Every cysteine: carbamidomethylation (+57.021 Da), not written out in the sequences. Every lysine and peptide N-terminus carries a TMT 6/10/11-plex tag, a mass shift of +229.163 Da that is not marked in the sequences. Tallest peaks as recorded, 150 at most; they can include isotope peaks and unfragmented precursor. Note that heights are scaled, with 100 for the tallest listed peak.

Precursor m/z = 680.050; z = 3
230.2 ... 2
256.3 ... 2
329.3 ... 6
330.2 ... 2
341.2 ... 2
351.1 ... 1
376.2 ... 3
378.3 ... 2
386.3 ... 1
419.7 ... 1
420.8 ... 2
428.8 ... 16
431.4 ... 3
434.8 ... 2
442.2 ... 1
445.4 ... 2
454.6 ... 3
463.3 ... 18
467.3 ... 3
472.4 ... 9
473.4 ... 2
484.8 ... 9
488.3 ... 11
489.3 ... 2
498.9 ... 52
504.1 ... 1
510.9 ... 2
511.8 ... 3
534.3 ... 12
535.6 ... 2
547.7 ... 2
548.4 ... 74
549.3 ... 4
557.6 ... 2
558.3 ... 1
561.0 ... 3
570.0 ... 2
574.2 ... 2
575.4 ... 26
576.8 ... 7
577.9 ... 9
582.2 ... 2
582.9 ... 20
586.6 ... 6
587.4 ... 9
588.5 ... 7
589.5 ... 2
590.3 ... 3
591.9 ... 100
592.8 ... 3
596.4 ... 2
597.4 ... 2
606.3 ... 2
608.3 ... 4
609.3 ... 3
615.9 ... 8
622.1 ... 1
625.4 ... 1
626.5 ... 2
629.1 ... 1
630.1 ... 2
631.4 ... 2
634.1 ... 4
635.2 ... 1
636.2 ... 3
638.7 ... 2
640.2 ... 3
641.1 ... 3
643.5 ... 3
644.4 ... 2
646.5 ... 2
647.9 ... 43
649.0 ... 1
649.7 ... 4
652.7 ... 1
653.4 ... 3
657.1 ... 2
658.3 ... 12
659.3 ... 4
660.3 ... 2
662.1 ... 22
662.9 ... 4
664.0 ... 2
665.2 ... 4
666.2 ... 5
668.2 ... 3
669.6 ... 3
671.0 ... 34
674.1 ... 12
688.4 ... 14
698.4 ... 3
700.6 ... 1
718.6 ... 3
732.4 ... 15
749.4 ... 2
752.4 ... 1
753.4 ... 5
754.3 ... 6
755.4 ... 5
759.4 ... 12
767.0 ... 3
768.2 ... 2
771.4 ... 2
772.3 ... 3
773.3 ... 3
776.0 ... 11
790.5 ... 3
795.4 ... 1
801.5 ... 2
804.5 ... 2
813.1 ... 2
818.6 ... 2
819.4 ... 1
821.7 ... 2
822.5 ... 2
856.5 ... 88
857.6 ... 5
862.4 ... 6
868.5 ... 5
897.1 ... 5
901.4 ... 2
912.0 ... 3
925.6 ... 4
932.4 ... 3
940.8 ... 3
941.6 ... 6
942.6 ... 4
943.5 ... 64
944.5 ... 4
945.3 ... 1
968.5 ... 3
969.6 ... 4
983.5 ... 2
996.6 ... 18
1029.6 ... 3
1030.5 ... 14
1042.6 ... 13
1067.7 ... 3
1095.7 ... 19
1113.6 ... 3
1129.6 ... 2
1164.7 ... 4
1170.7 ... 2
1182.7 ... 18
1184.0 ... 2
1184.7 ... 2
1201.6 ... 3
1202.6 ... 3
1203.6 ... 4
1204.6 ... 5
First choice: RPAGGSLGAVSPALSGGQAR
Confidence: very high, 99%
Modifications: only the fixed ones; Intensity explained: 57%; Bond coverage: 11 of 19; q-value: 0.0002; From protein: Ras-related protein Rab-12 (Rab12, P35283); Organism: Mus musculus; Precursor neutral mass: 2037.128 Da; Order taken from the database: R1-L7, G17-Q18, A19-R20
Peak labels: {"431.4": "y4", "488.3": "y5", "575.4": "y6", "688.4": "y7", "759.4": "y8", "856.5": "y9", "428.8": "y9^2", "943.5": "y10", "472.4": "y10^2", "1042.6": "y11", "1113.6": "y12", "1170.7": "y13", "868.5": "b7", "996.6": "b9", "498.9": "b9^2", "1095.7": "b10", "548.4": "b10^2", "1182.7": "b11", "591.9": "b11^2", "732.4": "b14^2", "776.0": "b15^2", "897.1": "b18^2", "582.9": "b11-H2O^2", "463.3": "b8^2 or y10-H2O^2", "674.1": "parent-H2O^3", "489.3": "y5 isotope", "857.6": "y9 isotope", "944.5": "y10 isotope"}

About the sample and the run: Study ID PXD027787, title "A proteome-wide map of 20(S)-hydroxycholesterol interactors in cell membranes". The sample was obtained from Mus musculus. Experimental condition: strain: NIH3T3; material: cell lysate; extract: biotinylated 20(S)-hydroxycholesterol probe pulldown; method: TMT6plex labelling, real-time search. Protein cleavage by trypsin. Dissociation method: CID. Fragment masses are of low resolution, good to about 0.5 m/z.